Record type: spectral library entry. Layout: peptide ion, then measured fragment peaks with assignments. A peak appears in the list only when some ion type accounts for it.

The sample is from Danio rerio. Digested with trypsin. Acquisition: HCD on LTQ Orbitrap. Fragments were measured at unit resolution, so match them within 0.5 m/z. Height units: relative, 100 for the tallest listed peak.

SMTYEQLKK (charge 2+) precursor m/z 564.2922
129.19 13 y1-H2O
147.08 14 y1
191.08 73 a2
219.09 31 b2
258.18 5 y2-NH3
275.22 12 y2
302.09 6 b3-H2O
320.10 11 b3
371.20 3 y3-NH3
388.28 6 y3
404.85 4 y6^2
446.42 11 y7-H2O^2
455.36 36 y7^2
465.12 3 b4-H2O
499.27 4 y4-NH3
516.33 8 y4
520.79 11 y8^2
555.45 26 prec-H2O^2
627.33 5 y5-H2O
645.33 26 y5
646.30 9 y5 isotope
808.44 39 y6
809.41 14 y6 isotope
891.48 6 y7-H2O
909.49 100 y7
910.46 45 y7 isotope
Reliability: 0.99